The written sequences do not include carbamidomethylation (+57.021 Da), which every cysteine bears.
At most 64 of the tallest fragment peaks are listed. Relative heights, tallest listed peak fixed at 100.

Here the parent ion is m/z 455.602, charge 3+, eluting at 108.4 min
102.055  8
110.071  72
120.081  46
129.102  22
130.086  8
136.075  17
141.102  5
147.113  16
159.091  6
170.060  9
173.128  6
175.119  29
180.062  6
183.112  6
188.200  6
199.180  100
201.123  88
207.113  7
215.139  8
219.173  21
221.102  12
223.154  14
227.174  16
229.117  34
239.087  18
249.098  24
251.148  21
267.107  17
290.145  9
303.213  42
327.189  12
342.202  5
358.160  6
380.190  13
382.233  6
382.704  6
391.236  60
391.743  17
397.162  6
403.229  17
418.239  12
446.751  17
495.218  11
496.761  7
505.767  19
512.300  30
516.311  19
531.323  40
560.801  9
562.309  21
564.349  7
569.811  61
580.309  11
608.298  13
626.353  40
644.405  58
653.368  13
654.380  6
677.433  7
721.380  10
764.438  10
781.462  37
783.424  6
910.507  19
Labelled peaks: 147.11 = y1 +K | 303.21 = y2 +R | 418.24 = y3 +D | 531.32 = y4 +L | 644.41 = y5 +L | 781.46 = y6 +H | 391.24 = y6++ | 910.51 = y7 +E | 512.30 = y8++ +I | 569.81 = y9++ +D | 626.35 = y10++ +L | 227.17 = b2 +IL | 342.20 = b3 +D | 721.38 = b6 +IEH | 129.10 = y1-H2O | 130.09 = y1-NH3 | 764.44 = y6-NH3 | 382.23 = y6-H2O++ | 446.75 = y7-H2O++ | 560.80 = y9-H2O++ | 199.18 = a2 | 201.12 = internal LD-CO | 223.15 = internal HL-CO | 229.12 = internal LD | 249.10 = internal EH-H2O | 251.15 = internal HL | 267.11 = internal EH | 358.16 = internal DIE | 380.19 = internal IEH | 495.22 = internal DIEH | 102.06 = imm(E) | 110.07 = imm(H)
Top hit: ILDIEHLLDRK 0.99
PTMs: none | Monoisotopic mass: 1363.7823 Da | Explained intensity: 70%

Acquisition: The sample was digested using trypsin. The fragmentation method was HCD, and the measurements were made on Q Exactive.